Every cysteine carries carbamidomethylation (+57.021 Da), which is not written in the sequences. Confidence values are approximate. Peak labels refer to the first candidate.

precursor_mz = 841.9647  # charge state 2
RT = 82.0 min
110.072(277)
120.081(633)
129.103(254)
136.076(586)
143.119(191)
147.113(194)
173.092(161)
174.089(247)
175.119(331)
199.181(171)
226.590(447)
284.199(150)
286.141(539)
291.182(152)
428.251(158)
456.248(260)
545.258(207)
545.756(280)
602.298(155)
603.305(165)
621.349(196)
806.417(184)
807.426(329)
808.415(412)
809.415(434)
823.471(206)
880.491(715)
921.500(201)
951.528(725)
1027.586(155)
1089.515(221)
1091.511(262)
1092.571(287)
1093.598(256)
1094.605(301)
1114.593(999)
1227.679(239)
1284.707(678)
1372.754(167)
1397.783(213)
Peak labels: 175.119 is y_1; 823.471 is y_7; 880.491 is y_8; 951.528 is y_9; 1114.593 is y_10; 1227.679 is y_11; 1284.707 is y_12; 1397.783 is y_13; 286.141 is b_3; 456.248 is b_5; 428.251 is a_5; 173.092 is int AT; 284.199 is int GIL; 136.076 is immonium Y
Candidate: DGILGLYAGYSATLLR (very high, 99%)
Chemical formula: C77H123N19O23; Intensity explained: 47%; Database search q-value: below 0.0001; Neutral mass: 1681.915 Da

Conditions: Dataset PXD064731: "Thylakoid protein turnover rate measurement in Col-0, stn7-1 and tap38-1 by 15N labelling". The sample material stems from Arabidopsis thaliana. Sample details: strain: Col-0; genotype: wild type; treatment: 15N metabolic labelling. Enzyme: trypsin. Tandem mass spectra were obtained on Orbitrap Exploris 240 by means of HCD fragmentation.